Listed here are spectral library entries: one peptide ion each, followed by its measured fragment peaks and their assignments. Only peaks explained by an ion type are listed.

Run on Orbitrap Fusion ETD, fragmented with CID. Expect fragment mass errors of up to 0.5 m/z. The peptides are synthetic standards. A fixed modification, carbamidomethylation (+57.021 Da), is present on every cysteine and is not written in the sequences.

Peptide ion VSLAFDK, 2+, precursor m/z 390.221
159.08	16 <a(2)>
187.05	31 <b(2)>
282.14	15 <b(3)-18>
297.27	5 <y(5)(2+)>
300.18	3 <b(3)>
371.22	10 <b(4)>
381.19	58 <precursor-18(2+)>
409.25	11 <y(3)>
480.27	32 <y(4)>
481.20	6 <y(4) isotope>
593.38	100 <y(5)>
594.37	20 <y(5) isotope>
680.31	34 <y(6)>
681.30	9 <y(6) isotope>
Match probability: 95%

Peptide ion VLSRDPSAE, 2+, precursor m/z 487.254
148.06	6 <y(1)>
185.16	18 <a(2)>
213.16	16 <b(2)>
219.11	7 <y(2)>
372.27	7 <y(7)-18(2+)>
403.26	13 <y(4)>
478.19	100 <precursor-18(2+)>
571.37	15 <b(5)>
755.43	15 <b(7)>
761.34	70 <y(7)>
762.34	18 <y(7) isotope>
826.44	31 <b(8)>
827.40	13 <b(8) isotope>
Match probability: 98%

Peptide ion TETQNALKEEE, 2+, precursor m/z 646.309
231.08	8 <b(2)>
259.06	9 <y(2)-18>
388.24	6 <y(3)-18>
508.29	7 <b(9)(2+)>
516.30	10 <y(4)-18>
522.40	9 <y(9)-18(2+)>
531.34	14 <y(9)(2+)>
534.31	29 <y(4)>
557.33	7 <b(5)-17>
572.95	54 <b(10)(2+)>
637.24	100 <precursor-18(2+)>
718.37	8 <y(6)>
740.34	9 <b(7)-18>
758.38	18 <b(7)>
832.40	11 <y(7)>
886.45	11 <b(8)>
1015.50	17 <b(9)>
1016.49	9 <b(9) isotope>
1061.54	17 <y(9)>
1144.53	19 <b(10)>
1145.45	8 <b(10) isotope>
Match probability: 99%

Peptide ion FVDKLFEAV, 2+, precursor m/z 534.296
219.16	32 <a(2)>
247.17	26 <b(2)>
475.86	79 <b(8)(2+)>
490.20	18 <b(4)>
525.56	76 <precursor-18(2+)>
603.42	15 <b(5)>
750.44	29 <b(6)>
821.48	100 <y(7)>
822.43	27 <y(7) isotope>
879.50	46 <b(7)>
950.52	53 <b(8)>
951.48	16 <b(8) isotope>
Match probability: 99%